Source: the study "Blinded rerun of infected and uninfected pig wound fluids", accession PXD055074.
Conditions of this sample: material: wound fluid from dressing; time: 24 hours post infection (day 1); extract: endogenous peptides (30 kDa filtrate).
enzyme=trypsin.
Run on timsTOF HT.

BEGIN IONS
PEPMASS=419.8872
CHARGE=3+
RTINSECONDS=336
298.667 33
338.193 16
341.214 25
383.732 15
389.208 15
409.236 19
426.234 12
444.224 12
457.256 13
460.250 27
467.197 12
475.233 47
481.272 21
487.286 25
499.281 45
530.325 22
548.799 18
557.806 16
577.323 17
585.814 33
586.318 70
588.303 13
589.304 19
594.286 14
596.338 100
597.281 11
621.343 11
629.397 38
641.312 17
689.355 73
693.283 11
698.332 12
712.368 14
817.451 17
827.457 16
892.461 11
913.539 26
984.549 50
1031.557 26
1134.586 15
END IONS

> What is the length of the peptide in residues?
The peptide has 12 residues.

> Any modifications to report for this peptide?
Nope.

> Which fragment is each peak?
y7++	383.732
y5	530.325
y10-NH3++	548.799
y11++	585.814
y6	629.397
y8	913.539
y9	984.549

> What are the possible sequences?
1. SGEAFHVGKTPK 99%

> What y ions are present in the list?
y5, y6, y7, y8, y9 and y11.